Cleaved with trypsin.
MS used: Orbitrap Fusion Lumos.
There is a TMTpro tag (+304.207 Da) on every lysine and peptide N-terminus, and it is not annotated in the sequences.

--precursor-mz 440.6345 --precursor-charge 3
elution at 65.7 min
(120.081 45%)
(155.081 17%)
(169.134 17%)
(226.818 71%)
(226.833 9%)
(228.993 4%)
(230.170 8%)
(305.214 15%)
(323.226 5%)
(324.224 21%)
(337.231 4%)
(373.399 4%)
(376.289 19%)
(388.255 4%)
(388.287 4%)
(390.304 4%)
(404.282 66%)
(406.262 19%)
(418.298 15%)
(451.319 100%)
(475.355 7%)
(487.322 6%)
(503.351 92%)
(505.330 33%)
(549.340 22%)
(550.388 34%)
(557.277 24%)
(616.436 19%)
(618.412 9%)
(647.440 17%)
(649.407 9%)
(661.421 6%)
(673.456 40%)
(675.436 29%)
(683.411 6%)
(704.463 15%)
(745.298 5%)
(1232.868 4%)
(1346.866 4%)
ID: VVIGPVK - 99%
Mass error: -1.3 ppm; Explained intensity: 55%
Ion assignments:
m/z 451.32: y1
m/z 550.39: y2
m/z 647.44: y3
m/z 324.22: y3 2+
m/z 704.46: y4
m/z 404.28: b1
m/z 503.35: b2
m/z 616.44: b3
m/z 673.46: b4
m/z 376.29: a1
m/z 475.36: a2
m/z 155.08: internal GP
m/z 305.21: cleaved tag